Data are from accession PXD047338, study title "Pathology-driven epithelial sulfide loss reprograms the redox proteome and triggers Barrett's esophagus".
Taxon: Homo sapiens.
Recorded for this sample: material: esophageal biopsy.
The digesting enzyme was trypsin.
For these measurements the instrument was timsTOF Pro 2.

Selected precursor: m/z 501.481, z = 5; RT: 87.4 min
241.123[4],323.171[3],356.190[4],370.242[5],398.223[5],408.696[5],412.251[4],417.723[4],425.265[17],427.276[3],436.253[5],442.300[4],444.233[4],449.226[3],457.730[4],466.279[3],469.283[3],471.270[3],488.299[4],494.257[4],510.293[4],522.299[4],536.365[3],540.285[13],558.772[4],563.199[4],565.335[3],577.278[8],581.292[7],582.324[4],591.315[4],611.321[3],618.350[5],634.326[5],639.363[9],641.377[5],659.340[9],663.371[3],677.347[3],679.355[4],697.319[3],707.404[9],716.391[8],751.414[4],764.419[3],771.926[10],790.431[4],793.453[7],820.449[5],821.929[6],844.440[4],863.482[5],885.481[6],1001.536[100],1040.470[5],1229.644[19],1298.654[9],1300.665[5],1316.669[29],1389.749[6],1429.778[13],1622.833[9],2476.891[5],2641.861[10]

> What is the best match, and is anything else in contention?
1) VLAAGGLGPGAPLISLDPAHRDHLR, probability 0.98

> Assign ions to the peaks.
323.171 PGAP internal | 412.251 b5 | 425.265 y3 | 436.253 PGAPL internal | 444.233 y7-17^2+ | 469.283 b6 | 540.285 y4 | 577.278 PAHRD internal | 679.355 y5-17 | 764.419 y23^3+ | 771.926 y13^2+ | 793.453 b10 | 820.449 y14^2+ | 1001.536 y8 | 1229.644 y10 | 1298.654 y11-18 | 1316.669 y11 | 1429.778 y12